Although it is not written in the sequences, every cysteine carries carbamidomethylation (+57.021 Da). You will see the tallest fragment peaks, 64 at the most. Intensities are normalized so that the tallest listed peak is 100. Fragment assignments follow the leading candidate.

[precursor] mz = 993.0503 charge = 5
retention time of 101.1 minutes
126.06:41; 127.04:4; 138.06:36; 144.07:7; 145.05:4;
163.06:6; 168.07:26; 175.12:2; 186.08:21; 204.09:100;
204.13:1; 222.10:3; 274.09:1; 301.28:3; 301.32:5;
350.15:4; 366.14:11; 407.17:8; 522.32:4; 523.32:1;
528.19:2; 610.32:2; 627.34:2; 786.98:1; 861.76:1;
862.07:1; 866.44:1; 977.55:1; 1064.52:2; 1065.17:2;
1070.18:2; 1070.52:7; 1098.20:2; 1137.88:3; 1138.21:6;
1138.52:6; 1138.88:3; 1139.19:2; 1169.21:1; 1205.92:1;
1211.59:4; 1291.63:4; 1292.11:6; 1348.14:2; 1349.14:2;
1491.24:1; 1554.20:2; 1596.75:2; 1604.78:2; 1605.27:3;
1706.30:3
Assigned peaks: 138.06 HexNAc fragment, 144.07 HexNAc fragment, 168.07 HexNAc-2H2O, 175.12 y_1, 186.08 HexNAc-H2O, 204.09 HexNAc, 366.14 HexHexNAc, 522.32 y_4, 528.19 Hex2HexNAc, 610.32 b_6-NH3, 627.34 b_6, 977.55 y_8, 1070.18 Y0^3+, 1070.52 Y0^3+ isotope, 1137.88 Y1^3+, 1138.21 Y1^3+ isotope, 1211.59 y_21^2+, 1291.63 y_22^2+, 1348.14 y_23^2+, 1491.24 y_26^2+, 1604.78 Y0^2+, 1706.30 Y1^2+
Ranking:
1. INGTQICPNDLVAFHDFSSDLENVPHLR carrying about 1753 Da of N-glycan of unsettled composition | 0.90
Neutral mass: 4960.215 Da

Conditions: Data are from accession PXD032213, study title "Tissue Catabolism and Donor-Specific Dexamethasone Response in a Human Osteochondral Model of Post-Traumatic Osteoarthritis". Sampled organism(s): Homo sapiens. Conditions of this sample: material: articular cartilage; clinical group: normal (Collins grade 0-1); treatment: no treatment; time: 21 days culture; medium: low-glucose phenol red-free DMEM. Proteolysis: trypsin. Instrument = Q Exactive HF-X; fragmentation = HCD.